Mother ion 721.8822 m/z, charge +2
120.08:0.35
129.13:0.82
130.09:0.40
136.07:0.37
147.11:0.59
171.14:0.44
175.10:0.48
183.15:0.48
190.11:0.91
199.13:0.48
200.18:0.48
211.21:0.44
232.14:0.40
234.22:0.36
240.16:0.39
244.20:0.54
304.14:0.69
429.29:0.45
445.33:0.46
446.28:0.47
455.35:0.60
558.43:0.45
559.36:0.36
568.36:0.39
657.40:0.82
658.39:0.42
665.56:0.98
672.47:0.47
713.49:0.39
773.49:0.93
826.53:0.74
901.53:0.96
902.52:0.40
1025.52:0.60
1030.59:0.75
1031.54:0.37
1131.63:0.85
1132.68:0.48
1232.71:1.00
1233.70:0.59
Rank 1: LPTTEQTNLNVGR, probability 0.99
Mods: none
Molecular formula: C60H103N19O22
Calculated mass: 1441.7525 Da
Explained intensity: 47%
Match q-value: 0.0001
Residues whose order the peaks leave open: N10-V11
Fragment ions:
- 175.10: y(1)
- 232.14: y(2)
- 445.33: y(4)
- 558.43: y(5)
- 672.47: y(6)
- 773.49: y(7)
- 901.53: y(8)
- 1030.59: y(9)
- 1131.63: y(10)
- 1232.71: y(11)
- 665.56: y(12)++
- 211.21: b(2)
- 183.15: a(2)
- 902.52: y(8) isotope
- 1031.54: y(9) isotope
- 1132.68: y(10) isotope
- 1233.70: y(11) isotope

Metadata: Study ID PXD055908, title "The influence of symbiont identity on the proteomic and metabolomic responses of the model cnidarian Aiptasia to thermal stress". Taxonomy: Exaiptasia diaphana. Sample details: material: host tissue fraction (symbionts removed). The proteins underwent trypsin digestion. Spectra were recorded on Orbitrap Fusion Lumos using HCD fragmentation. Low-resolution MS/MS; allow 0.5 m/z on fragment masses.